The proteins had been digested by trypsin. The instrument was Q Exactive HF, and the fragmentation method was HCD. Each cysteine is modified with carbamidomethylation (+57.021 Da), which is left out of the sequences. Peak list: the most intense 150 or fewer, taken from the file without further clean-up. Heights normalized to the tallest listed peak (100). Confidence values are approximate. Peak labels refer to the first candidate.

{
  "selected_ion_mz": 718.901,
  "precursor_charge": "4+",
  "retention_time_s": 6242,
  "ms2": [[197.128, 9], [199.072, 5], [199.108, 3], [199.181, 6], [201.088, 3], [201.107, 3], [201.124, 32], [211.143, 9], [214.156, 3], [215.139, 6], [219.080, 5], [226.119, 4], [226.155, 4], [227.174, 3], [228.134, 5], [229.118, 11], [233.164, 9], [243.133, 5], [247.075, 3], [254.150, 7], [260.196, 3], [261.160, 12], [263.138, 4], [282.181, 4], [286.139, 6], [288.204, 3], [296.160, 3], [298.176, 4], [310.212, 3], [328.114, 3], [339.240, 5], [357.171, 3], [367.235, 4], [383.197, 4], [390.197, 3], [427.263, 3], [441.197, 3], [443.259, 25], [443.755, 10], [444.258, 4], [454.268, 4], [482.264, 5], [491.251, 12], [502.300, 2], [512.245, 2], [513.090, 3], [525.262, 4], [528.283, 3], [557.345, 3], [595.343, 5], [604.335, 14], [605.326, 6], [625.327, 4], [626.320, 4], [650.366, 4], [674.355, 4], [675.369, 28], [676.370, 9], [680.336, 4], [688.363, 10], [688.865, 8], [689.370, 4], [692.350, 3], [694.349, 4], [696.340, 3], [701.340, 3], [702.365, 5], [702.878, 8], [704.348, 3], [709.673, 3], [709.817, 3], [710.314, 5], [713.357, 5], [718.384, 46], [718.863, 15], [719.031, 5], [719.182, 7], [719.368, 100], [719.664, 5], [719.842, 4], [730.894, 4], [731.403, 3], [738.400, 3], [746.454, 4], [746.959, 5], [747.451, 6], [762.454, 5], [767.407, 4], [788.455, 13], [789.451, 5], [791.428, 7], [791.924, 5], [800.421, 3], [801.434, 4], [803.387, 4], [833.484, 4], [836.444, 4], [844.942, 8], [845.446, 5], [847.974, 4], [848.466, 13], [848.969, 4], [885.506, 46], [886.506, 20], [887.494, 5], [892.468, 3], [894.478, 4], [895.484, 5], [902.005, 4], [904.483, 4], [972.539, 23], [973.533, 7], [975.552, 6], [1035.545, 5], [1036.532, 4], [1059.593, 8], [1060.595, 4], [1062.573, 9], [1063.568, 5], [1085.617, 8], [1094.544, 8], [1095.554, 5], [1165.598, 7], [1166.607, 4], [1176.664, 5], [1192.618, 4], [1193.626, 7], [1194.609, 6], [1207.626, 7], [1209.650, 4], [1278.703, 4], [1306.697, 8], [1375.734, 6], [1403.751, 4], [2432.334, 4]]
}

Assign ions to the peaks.
mz,ion
261.160,y3 +GGK
390.197,y4 +E
491.251,y5 +T
604.335,y6 +L
675.369,y7 +A
788.455,y8 +L
885.506,y9 +P
443.259,y9++
972.539,y10 +S
1085.617,y11 +L
229.118,b2 +DL
286.139,b3 +G
383.197,b4 +P
482.264,b5 +V
595.343,b6 +I
844.942,b17++
894.478,b18++ +V
1306.697,b26++
895.484,y18-NH3++
201.124,a2
454.268,a5
197.128,internal-PV
199.181,internal-LL-CO
201.088,internal-AE
211.143,internal-PL
215.139,internal-LT
227.174,internal-LL
254.150,internal-GPV
282.181,internal-PLA
298.176,internal-LSP
310.212,internal-PVI
367.235,internal-LGPV
676.370,y7 iso1
845.446,b17++ iso1
886.506,y9 iso1

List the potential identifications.
DLGPVISTGLLHLAEDGVLSPLALTEGGK, probability 99%

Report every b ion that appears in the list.
b2, b3, b4, b5, b6, b17, b18 and b26.